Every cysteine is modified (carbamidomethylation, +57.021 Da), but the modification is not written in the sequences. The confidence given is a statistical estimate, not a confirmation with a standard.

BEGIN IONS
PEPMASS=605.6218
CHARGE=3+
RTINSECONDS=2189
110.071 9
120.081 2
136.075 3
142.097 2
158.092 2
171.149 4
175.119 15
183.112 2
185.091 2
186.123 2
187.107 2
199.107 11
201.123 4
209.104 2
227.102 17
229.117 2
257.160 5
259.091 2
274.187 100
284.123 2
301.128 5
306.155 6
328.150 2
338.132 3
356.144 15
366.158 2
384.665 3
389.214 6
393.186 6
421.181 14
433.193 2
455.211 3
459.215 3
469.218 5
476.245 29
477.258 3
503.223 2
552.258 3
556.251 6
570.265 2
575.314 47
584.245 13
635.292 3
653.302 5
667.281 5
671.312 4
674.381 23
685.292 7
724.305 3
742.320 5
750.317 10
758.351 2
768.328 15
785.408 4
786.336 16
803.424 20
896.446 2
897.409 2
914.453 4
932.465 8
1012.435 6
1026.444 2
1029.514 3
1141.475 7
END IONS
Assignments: 110.071 -> immonium H | 136.075 -> immonium Y | 158.092 -> y1-NH3 | 175.119 -> y1 | 185.091 -> a2 | 187.107 -> int VS | 199.107 -> int TP | 201.123 -> int EV-CO | 209.104 -> int AH | 227.102 -> int PE | 229.117 -> int EV | 257.160 -> y2-NH3 | 259.091 -> int EE | 274.187 -> y2 | 284.123 -> b3 | 301.128 -> int HY | 306.155 -> int PAH | 328.150 -> int TPE | 338.132 -> int PEE-H2O | 356.144 -> int PEE | 384.665 -> b7-H2O²⁺ | 389.214 -> y3 | 393.186 -> a4 | 421.181 -> b4 | 433.193 -> b8-H2O²⁺ | 455.211 -> int PEEV | 459.215 -> y4-NH3 | 469.218 -> int PAHY | 476.245 -> y4 | 503.223 -> int HYTT | 556.251 -> a5 | 570.265 -> int PAHYT | 575.314 -> y5 | 584.245 -> b5 | 667.281 -> b6-H2O | 671.312 -> int PAHYTT | 674.381 -> y6 | 685.292 -> b6 | 768.328 -> b7-H2O | 785.408 -> y7-H2O | 786.336 -> b7 | 803.424 -> y7 | 914.453 -> y8-H2O | 932.465 -> y8 | 1012.435 -> b9 | 1029.514 -> y9 | 1141.475 -> b10
Candidates: {"DPAHYTTPEEVVSDVR": 0.99}
PTMs: none
Explained intensity: 89%
Bond coverage: 13 of 15
Precursor neutral mass: 1813.844 Da
Stretches of unproven order: D1-A3

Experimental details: Experimental condition: run type: standard. Peptides were fragmented with HCD. The sample consists of synthetic peptides.